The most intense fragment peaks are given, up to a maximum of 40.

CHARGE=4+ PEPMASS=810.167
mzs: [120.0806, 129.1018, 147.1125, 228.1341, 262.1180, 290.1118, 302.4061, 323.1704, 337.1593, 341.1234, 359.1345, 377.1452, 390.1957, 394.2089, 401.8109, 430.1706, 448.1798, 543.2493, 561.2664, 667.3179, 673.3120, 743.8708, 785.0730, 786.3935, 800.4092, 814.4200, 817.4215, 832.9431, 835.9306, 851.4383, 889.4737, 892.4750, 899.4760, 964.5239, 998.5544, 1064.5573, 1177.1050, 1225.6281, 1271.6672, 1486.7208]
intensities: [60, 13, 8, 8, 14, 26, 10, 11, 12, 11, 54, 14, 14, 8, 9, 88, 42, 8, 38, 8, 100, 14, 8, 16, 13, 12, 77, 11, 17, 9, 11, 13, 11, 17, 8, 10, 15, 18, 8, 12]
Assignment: [Formyl]-NFSAIINPPQAC[Carbamidomethyl]ILAIGASEDKLIPADNEK
Confidence in the match: fairly confident, 85%
PTMs: formylation on the N-terminus and carbamidomethylation on C12
Calculated monoisotopic mass: 3236.6387 Da
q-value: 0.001
Observed mass: 3236.639 Da
Order not shown by the fragments: N1-F2, I6-N7, P9-Q10, A11-I13, G17-K22, P25-D27, N28-E29
Matched peaks:
  673.3120 y6
  430.1706 b4-H2O
  817.4215 y23^3
  120.0806 F immonium
  359.1345 b3-H2O
  448.1798 b4
  561.2664 b5
  290.1118 b2
  1225.6281 y23^2
  835.9306 y16^2
  786.3935 y7
  1177.1050 y22^2
  743.8708 y14^2
  262.1180 a2
  390.1957 y3
  377.1452 b3
  800.4092 y15^2
  892.4750 y17^2
  129.1018 y1-H2O
  1486.7208 y14
  337.1593 y6^2
  323.1704 internal-PPQ
  899.4760 y8
  1064.5573 y20^2
  228.1341 internal-IN
  667.3179 internal-PPQAC[Carbamidomethyl]I
  394.2089 internal-PPQA
  785.0730 y22^3
  147.1125 y1
  543.2493 b5-H2O

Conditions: The study's record names Mus musculus and Rattus norvegicus. Sample details: material: brain plasma membrane-enriched fraction; genotype: TRPC1 knockout; treatment: affinity purification with anti-TRPC1 antibodies (1A+1B); extract: solubilised in ComplexioLyte CL-91. Cleaved with trypsin.